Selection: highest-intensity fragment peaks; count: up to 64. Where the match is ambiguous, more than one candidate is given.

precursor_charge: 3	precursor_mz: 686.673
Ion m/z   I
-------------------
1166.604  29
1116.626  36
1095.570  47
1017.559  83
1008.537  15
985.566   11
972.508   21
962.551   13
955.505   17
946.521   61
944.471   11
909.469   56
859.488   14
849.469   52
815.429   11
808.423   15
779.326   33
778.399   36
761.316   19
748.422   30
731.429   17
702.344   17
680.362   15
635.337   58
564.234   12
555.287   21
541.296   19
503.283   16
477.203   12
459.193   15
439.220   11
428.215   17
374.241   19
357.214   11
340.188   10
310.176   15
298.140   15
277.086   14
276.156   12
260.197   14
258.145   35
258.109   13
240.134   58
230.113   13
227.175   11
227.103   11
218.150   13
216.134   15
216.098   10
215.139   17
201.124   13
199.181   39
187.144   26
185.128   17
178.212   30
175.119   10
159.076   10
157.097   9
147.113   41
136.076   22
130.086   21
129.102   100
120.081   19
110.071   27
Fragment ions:
| m/z | ion |
|---|---|
| 147.113 | y1 |
| 310.176 | y2 |
| 680.362 | y5 |
| 808.423 | y6 |
| 909.469 | y7 |
| 1008.537 | y8 |
| 1095.570 | y9 |
| 1166.604 | y10 |
| 277.086 | b2 |
| 477.203 | b4 |
| 564.234 | b5 |
| 779.326 | b7 |
| 129.102 | y1-H2O |
| 130.086 | y1-NH3 |
| 459.193 | b4-H2O |
| 761.316 | b7-H2O |
| 240.134 | int(ASV-H2O) |
| 258.145 | int(ASV) |
| 136.076 | immonium Y |
Peptide call: M[Oxidation]ETVSTNIASVTQEQIYK
Confidence: 99%
Backbone bonds with an ion: 12 of 17; Precursor neutral mass: 2056.997 Da; Order not fixed by the main ion series: M1-E2, T3-V4, T6-N7, E14-I16

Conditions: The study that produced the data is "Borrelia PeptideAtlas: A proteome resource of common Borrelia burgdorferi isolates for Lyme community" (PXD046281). Sample from Borreliella burgdorferi. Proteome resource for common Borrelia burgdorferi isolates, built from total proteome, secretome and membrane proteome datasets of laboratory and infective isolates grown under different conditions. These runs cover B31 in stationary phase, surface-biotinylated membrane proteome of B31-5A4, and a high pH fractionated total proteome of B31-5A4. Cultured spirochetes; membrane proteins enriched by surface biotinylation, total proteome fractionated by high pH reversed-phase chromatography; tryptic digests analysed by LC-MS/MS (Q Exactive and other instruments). Sample conditions: run type: fraction series; strain: B31-5A4; extract: total proteome, high pH reversed-phase fractionation; fraction: fraction 1.